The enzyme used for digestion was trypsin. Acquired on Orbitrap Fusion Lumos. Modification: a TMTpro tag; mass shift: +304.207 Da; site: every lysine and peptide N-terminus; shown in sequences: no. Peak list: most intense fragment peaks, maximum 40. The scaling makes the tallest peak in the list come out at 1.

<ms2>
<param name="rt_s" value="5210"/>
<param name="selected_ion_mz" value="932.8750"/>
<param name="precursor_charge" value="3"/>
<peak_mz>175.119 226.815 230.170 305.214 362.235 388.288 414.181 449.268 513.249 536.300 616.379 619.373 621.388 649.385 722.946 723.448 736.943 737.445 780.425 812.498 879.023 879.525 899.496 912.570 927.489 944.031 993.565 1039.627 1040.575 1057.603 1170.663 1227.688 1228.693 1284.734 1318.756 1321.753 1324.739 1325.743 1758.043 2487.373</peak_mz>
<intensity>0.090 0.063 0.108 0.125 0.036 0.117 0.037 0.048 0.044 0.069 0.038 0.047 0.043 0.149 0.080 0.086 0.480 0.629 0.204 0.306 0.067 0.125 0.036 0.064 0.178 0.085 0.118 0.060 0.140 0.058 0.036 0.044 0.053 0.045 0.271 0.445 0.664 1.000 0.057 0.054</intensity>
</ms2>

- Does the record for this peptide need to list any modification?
  None to report.

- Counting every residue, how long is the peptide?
  Length: 20 residues.

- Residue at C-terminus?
  Arginine (R)

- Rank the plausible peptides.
  GSSLMFLKPGMQVPVSQLIR - 99%

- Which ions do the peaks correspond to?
  m/z 175.119: y1
m/z 305.214: whole tag
m/z 362.235: b1
m/z 414.181: internal PGMQ
m/z 449.268: b2
m/z 513.249: internal PGMQV
m/z 536.300: b3
m/z 616.379: y5
m/z 621.388: a4
m/z 649.385: b4
m/z 736.943: b8(2+)
m/z 737.445: b8(2+) iso1
m/z 780.425: b5
m/z 812.498: y7
m/z 879.023: y13(2+)
m/z 879.525: y13(2+) iso1
m/z 899.496: a6
m/z 927.489: b6
m/z 1039.627: y9
m/z 1040.575: b7
m/z 1170.663: y10
m/z 1227.688: y11
m/z 1228.693: y11 iso1
m/z 1324.739: y12
m/z 1325.743: y12 iso1

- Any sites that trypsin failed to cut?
  None were missed.

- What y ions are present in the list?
  y1, y5, y7, y9, y10, y11, y12 and y13.

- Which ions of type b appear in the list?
  b1, b2, b3, b4, b5, b6, b7 and b8.